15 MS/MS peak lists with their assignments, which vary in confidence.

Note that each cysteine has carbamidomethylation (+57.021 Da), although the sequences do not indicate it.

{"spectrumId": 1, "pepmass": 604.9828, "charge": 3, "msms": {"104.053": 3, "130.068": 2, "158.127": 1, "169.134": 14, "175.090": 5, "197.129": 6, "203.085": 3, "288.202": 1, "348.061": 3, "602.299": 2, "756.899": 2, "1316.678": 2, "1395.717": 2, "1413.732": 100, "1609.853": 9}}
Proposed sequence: MAPVPLDDSNRPASLTK at M+1
ID confidence: very likely
Other contenders: -
Observed mass: 1811.927 Da (M+1 peak)
Annotated peaks: [(104.05, "imm. M"), (169.13, "internal-PV-CO"), (175.09, "a2"), (197.13, "internal-PV"), (203.09, "b2"), (602.30, "y11++"), (756.90, "y14++"), (1316.68, "y12"), (1395.72, "y13-H2O"), (1413.73, "y13"), (1609.85, "y15")]

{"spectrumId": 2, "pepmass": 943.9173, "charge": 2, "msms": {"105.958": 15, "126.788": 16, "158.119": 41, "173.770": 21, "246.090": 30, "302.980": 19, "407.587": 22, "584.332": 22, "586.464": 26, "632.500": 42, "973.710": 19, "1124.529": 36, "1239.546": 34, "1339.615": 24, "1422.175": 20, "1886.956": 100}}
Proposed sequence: MNSDTVDYDDACLIVR
ID confidence: toss-up
Other contenders: -
Observed mass: 1885.820 Da
Annotated peaks: [(246.09, "b2"), (1124.53, "y9"), (1239.55, "y10")]

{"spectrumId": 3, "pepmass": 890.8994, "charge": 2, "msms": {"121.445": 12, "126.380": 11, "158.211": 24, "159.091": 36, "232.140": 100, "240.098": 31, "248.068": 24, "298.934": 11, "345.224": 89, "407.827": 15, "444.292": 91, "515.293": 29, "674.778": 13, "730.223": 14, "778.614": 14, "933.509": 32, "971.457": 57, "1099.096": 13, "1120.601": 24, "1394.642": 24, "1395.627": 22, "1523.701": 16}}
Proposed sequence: EQEDCWENFVVLGR
ID confidence: very likely
Other contenders: -
From protein: Zinc finger CCHC domain-containing protein 3 (ZCCHC3, Q9NUD5) | Observed mass: 1779.784 Da
Annotated peaks: [(159.09, "imm. W"), (232.14, "y2"), (240.10, "b2-H2O"), (345.22, "y3"), (444.29, "y4"), (933.51, "y8"), (1394.64, "y11"), (1523.70, "y12")]

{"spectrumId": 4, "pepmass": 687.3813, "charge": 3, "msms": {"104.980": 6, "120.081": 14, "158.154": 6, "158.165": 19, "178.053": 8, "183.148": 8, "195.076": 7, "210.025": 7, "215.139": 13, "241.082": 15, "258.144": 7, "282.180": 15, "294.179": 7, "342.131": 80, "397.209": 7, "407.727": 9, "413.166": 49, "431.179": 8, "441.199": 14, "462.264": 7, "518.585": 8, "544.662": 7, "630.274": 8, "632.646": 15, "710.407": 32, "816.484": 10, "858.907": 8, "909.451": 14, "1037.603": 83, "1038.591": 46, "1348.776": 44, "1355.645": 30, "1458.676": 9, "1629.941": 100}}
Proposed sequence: [Acetyl]-SETAPLAPTIPAPAEKTPVK
ID confidence: toss-up
Other contenders: -
Observed mass: 2059.122 Da
Annotated peaks: [(215.14, "internal-TI"), (241.08, "b2-H2O"), (258.14, "internal-EK"), (282.18, "internal-APL"), (342.13, "b3-H2O"), (413.17, "b4-H2O"), (431.18, "b4"), (462.26, "y9-NH3++"), (710.41, "y14++"), (1037.60, "y10"), (1348.78, "y13"), (1629.94, "y16")]

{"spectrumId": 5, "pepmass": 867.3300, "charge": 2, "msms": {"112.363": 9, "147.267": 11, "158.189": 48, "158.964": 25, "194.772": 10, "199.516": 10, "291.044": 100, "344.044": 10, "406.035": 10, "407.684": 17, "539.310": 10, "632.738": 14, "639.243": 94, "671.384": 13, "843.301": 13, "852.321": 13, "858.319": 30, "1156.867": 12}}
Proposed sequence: no confident match
Observed mass: 1732.645 Da

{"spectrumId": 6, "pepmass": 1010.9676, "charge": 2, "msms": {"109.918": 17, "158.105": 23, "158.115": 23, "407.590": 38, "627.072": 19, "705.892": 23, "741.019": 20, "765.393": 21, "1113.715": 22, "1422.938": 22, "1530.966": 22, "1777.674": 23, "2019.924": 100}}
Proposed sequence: LSSSVSMNTFSDSSTPFAR
ID confidence: toss-up
Other contenders: -
Observed mass: 2019.921 Da
Annotated peaks: [(765.39, "y7")]

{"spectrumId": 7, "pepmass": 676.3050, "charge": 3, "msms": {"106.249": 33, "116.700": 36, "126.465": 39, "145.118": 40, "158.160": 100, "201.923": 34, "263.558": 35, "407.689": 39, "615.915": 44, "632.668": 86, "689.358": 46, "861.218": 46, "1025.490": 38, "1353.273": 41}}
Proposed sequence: AEQMFGEMEVWNAISER
ID confidence: toss-up
Other contenders: -
Observed mass: 2025.893 Da
Annotated peaks: [(689.36, "y6")]

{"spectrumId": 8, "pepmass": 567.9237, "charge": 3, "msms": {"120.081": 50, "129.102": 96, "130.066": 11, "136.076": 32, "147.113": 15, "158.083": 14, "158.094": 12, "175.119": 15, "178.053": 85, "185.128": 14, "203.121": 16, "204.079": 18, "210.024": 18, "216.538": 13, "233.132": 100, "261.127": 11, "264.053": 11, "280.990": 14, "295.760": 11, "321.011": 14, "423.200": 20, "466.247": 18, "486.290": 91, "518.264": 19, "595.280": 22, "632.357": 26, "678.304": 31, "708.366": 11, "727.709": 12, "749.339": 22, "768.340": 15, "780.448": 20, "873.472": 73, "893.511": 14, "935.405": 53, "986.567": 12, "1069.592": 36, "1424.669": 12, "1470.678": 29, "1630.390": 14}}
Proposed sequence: ACDLGHIWACANASR
ID confidence: very likely
Other contenders: -
From protein: Cytochrome c oxidase assembly factor 7 (COA7, Q96BR5) | Observed mass: 1700.749 Da
Annotated peaks: [(158.09, "y1-NH3"), (175.12, "y1"), (204.08, "a2"), (518.26, "y5"), (678.30, "y6"), (749.34, "y7"), (935.41, "y8"), (1470.68, "y13")]

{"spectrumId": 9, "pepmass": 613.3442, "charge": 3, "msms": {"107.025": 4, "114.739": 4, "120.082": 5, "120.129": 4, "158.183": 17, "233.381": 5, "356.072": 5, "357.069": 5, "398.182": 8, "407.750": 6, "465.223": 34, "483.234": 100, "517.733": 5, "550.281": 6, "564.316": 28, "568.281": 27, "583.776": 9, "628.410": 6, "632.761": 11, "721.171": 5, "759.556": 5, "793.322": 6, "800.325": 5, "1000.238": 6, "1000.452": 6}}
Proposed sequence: no reliable match
Observed mass: 1837.011 Da

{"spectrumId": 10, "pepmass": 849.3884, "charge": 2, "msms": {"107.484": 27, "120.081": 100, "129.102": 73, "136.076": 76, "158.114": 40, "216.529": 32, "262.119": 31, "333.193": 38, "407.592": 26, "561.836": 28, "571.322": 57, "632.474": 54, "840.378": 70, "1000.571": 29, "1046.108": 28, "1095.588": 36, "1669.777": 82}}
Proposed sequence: unknown
Observed mass: 1696.762 Da

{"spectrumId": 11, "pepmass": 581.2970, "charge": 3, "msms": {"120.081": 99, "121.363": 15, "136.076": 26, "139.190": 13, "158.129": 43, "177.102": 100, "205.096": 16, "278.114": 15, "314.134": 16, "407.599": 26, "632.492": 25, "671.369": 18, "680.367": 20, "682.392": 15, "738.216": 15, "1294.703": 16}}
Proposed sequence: GFAFITFMFPEHAVK
ID confidence: toss-up
Other contenders: -
Observed mass: 1740.869 Da
Annotated peaks: [(120.08, "imm. F"), (177.10, "a2"), (205.10, "b2"), (680.37, "y6")]

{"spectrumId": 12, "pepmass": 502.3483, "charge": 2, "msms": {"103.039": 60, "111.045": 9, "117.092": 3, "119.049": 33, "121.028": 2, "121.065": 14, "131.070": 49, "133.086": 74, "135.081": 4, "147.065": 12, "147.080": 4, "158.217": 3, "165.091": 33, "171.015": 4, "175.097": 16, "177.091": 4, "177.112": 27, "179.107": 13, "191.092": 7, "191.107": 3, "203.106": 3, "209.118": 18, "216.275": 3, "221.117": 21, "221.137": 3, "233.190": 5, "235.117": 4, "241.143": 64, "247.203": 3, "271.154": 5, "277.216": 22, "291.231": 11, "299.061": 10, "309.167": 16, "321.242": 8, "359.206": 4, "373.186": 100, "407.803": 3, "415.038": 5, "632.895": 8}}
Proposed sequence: not identified
Observed mass: 1002.682 Da

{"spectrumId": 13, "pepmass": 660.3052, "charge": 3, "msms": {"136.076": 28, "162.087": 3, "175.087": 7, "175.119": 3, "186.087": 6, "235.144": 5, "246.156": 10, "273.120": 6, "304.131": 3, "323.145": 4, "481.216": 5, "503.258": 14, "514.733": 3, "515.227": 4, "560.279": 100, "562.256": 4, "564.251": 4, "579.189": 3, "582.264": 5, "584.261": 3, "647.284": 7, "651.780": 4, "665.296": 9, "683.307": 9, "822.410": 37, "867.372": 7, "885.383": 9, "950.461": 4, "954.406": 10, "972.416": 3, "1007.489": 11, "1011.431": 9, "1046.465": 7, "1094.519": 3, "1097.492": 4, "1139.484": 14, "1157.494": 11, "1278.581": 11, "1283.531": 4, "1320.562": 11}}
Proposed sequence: no peptide assigned
Observed mass: 1977.894 Da

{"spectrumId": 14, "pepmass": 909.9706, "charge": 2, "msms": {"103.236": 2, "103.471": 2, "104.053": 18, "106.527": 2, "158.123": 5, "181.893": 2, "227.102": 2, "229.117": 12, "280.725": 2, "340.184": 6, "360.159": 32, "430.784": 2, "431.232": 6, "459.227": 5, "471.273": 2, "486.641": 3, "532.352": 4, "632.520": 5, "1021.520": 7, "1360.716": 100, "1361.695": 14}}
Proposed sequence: IDMVPELLSSNLCSLK
ID confidence: very likely
Other contenders: -
From protein: Exosome complex exonuclease RRP44 (DIS3, Q9Y2L1) | Observed mass: 1817.927 Da
Annotated peaks: [(104.05, "imm. M"), (227.10, "internal-PE"), (229.12, "b2"), (340.18, "internal-PEL"), (360.16, "b3"), (431.23, "a4"), (459.23, "b4"), (1021.52, "y9"), (1360.72, "y12")]

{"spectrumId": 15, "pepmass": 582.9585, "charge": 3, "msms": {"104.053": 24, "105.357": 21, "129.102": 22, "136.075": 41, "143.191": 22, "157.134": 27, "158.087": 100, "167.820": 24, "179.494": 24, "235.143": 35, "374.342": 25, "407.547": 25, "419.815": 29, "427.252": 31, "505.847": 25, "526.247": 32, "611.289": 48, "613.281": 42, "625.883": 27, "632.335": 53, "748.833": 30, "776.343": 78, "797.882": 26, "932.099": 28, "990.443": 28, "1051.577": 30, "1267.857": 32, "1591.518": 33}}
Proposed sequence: GSGVVIIMDVYSYSEK
ID confidence: very likely
Other contenders: -
From protein: Peroxisomal multifunctional enzyme type 2 (HSD17B4, P51659) | Observed mass: 1745.854 Da
Annotated peaks: [(104.05, "imm. M"), (129.10, "y1-H2O"), (136.08, "imm. Y"), (526.25, "y4"), (613.28, "y5"), (776.34, "y6"), (990.44, "y8")]

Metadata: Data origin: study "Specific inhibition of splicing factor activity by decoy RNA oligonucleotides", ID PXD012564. The biological source of the sample is Homo sapiens. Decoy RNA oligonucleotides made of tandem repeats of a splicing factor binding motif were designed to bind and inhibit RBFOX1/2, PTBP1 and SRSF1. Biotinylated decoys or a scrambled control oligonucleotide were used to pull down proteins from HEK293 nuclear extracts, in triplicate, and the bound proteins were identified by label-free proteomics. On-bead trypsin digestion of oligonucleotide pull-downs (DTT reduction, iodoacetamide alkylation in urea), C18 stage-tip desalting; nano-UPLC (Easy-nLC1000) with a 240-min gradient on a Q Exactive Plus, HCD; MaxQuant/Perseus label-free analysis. The enzyme used for digestion was trypsin. The software merged each recognised isotope cluster into one peak at charge 1.